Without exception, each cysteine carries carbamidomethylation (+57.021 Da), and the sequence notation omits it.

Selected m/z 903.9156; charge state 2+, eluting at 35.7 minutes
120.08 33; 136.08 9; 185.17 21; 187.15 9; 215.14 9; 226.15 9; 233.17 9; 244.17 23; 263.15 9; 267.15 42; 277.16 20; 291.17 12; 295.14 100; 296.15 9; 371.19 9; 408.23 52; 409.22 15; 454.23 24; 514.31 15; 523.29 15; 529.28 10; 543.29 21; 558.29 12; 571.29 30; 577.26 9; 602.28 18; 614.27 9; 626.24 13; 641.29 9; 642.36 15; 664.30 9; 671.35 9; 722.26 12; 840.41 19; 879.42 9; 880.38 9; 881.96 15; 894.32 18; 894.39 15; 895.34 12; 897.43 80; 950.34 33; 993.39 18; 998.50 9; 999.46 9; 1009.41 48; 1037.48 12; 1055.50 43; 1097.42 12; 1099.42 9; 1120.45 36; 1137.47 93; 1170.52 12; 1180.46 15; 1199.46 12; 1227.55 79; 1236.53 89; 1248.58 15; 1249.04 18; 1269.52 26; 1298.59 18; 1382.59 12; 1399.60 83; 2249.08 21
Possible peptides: {"FFIYVQDYEENDPK": 0.99}
Modified residues: none | Formula: C85H115N17O27 | Intensity explained: 47% | Backbone bonds with an ion: 8 of 13 | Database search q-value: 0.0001 | Organism: Actinidia chinensis | Neutral mass: 1805.817 Da
Labelled peaks:
ion	m/z
immonium F	120.08
immonium Y	136.08
y2	244.17
a2	267.15
internal IY	277.16
b2	295.14
b3	408.23
internal FIYV	523.29
b4	571.29
y5	602.28
y7	894.39
y8	1009.41
y9-NH3	1120.45
y9	1137.47
y10	1236.53
y11-NH3	1382.59
y11	1399.60
Probably mixed in: VIPGFMCQGGDFTAGNGTGGESIYGSK (3+, m/z 903.08): y4 454.23, b5 514.31, y8 840.41, y9 897.43, y11 1055.50

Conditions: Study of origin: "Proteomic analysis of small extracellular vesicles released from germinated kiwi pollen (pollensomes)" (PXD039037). The sample comes from Actinidia chinensis. Experimental condition: material: extracellular vesicles from pollen; treatment: germinated pollen; medium: germination medium (10% sucrose, boric acid, calcium nitrate). Protease: trypsin. The instrument was TripleTOF 6600.